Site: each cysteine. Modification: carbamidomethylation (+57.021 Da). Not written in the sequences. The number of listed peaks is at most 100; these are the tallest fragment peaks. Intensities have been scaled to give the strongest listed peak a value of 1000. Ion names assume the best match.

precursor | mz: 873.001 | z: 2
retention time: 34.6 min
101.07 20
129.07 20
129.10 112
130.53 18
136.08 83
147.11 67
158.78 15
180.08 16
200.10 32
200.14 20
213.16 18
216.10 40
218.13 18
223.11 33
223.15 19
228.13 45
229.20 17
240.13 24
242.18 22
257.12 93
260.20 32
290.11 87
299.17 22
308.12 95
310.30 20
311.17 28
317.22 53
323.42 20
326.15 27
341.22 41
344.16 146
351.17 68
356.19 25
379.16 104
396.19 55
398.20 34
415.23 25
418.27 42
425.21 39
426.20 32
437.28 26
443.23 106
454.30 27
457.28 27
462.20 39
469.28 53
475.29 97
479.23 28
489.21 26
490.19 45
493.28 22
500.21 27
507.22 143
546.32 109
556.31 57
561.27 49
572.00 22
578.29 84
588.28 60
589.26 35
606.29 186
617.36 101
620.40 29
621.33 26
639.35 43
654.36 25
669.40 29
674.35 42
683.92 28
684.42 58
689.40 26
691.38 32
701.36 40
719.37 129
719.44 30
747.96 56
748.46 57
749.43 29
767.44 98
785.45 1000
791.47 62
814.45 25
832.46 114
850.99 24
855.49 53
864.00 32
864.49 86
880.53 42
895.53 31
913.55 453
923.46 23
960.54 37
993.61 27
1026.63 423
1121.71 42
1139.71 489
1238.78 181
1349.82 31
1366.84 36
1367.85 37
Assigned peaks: 147.11 [y1]; 260.20 [y2]; 317.22 [y3]; 418.27 [y4]; 475.29 [y5]; 546.32 [y6]; 617.36 [y7]; 785.45 [y9]; 913.55 [y10]; 457.28 [y10 2+]; 1026.63 [y11]; 1139.71 [y12]; 1238.78 [y13]; 1366.84 [y14]; 683.92 [y14 2+]; 719.44 [y15 2+]; 747.96 [y16 2+]; 791.47 [y17 2+]; 308.12 [b3]; 379.16 [b4]; 507.22 [b5]; 606.29 [b6]; 719.37 [b7]; 832.46 [b8]; 960.54 [b9]; 129.10 [y1-H2O]; 242.18 [y2-H2O]; 767.44 [y9-H2O]; 895.53 [y10-H2O]; 1121.71 [y12-H2O]; 1349.82 [y14-NH3]; 290.11 [b3-H2O]; 489.21 [b5-H2O]; 490.19 [b5-NH3]; 588.28 [b6-H2O]; 589.26 [b6-NH3]; 701.36 [b7-H2O]; 814.45 [b8-H2O]; 556.31 [b11-NH3 2+]; 223.11 [a2]; 351.17 [a4]; 479.23 [a5]; 578.29 [a6]; 691.38 [a7]; 864.00 [prec-H2O 2+]; 864.49 [prec-NH3 2+]; 129.07 [internal GA]; 200.10 [internal AQ]; 200.14 [internal QV-CO]; 213.16 [internal VL]; 216.10 [internal SGA]; 228.13 [internal QV]; 240.13 [internal PAA]; 257.12 [internal GAQ]; 299.17 [internal AQV]; 311.17 [internal PAAA]; 341.22 [internal QVL]; 344.16 [internal SGAQ]; 356.19 [internal GAQV]; 454.30 [internal QVLL]; 101.07 [imm Q]; 136.08 [imm Y]; 748.46 [y16 2+ isotope]; 1367.85 [y14 isotope]
Leading candidate: YSGAQVLLKPAAAGTGLK (confidence 0.99)
Calculated monoisotopic mass: 1743.9883 Da
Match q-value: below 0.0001
Protein match: Small ribosomal subunit protein uS5 (rpsE, A0A1P8JJQ5)
Organism: Prevotella intermedia
Order taken from the database: P10-A11

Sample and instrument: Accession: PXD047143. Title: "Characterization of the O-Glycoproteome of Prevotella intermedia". The sample was taken from Prevotella intermedia ATCC 25611 = DSM 20706. Recorded for this sample: strain: ATCC 25611. The enzyme used for digestion was trypsin. Recorded on Orbitrap Fusion Lumos.